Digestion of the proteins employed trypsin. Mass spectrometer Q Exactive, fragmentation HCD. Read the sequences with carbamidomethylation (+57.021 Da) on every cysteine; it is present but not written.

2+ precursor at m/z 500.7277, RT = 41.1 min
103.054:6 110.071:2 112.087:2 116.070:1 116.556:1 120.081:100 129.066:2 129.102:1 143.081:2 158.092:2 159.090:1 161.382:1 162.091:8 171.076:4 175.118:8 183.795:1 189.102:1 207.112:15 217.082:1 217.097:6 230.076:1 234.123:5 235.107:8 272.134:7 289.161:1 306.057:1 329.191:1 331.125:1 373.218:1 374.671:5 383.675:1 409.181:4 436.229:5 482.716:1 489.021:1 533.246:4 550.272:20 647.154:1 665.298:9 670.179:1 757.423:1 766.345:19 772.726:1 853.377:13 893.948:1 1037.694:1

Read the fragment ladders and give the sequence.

The precursor, m/z 500.7277 with charge state 2+, has neutral mass 999.441 Da.

y ladder, read from the C-terminal end, beginning with water plus a proton (19.018):
y1 175.118: +156.100 = R
y2 289.161: +114.043 = N
y3 436.229: +147.068 = F
y4 550.272: +114.043 = N
y5 665.298: +115.026 = D
y6 766.345: +101.047 = T
y7 853.377: +87.032 = S
From the last y ion to the intact peptide (MH+): 147.07 = F

Sequence matched: FSTDNFNR (theoretical mass 999.441 Da).

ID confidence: 99%
Fragment assignments:
112.09	immonium R-NH3
120.08	immonium F
158.09	y1-NH3
175.12	y1
207.11	a2
217.08	internal TD
217.10	b2-H2O
230.08	internal DN
235.11	b2
272.13	y2-NH3
289.16	y2
331.13	internal TDN
374.67	y6-H2O++
383.68	y6++
436.23	y3
533.25	y4-NH3
550.27	y4
665.30	y5
766.35	y6
853.38	y7